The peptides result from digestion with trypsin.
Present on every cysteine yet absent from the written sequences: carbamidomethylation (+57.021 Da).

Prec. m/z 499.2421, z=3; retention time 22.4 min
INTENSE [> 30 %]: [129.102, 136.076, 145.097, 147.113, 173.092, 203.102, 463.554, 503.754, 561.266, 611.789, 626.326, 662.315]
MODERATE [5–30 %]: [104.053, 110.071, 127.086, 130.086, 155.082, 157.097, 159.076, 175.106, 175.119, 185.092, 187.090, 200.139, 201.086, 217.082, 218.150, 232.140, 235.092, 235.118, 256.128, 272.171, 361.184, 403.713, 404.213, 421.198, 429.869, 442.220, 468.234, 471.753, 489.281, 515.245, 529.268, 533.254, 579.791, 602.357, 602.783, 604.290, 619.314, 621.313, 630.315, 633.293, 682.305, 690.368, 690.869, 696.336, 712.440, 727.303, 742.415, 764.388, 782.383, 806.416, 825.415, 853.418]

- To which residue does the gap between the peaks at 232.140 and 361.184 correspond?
  The gap is 129.044, which matches glutamate (E), residue mass 129.043.

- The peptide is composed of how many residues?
  The peptide is 14 residues long.

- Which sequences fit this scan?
  ATTTDAEGM(+15.99)IKEGR
Chance of being right: 99%

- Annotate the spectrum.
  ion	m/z
y1 +R	175.119
y2 +G	232.140
y3 +E	361.184
y4 +K	489.281
y5 +I	602.357
y7 +GM(+15.99)	806.416
y7++	403.713
y8++ +E	468.234
y9++ +A	503.754
y10++ +D	561.266
y11++ +T	611.789
y12++ +T	662.315
b2 +AT	173.092
y7-CH4SO	742.415
y9-CH4SO++	471.753
y10-CH4SO++	529.268
y11-CH4SO++	579.791
y11-H2O++	602.783
y12-CH4SO++	630.315
b2-H2O	155.082
b3-H2O	256.128
a2	145.097
imm M	104.053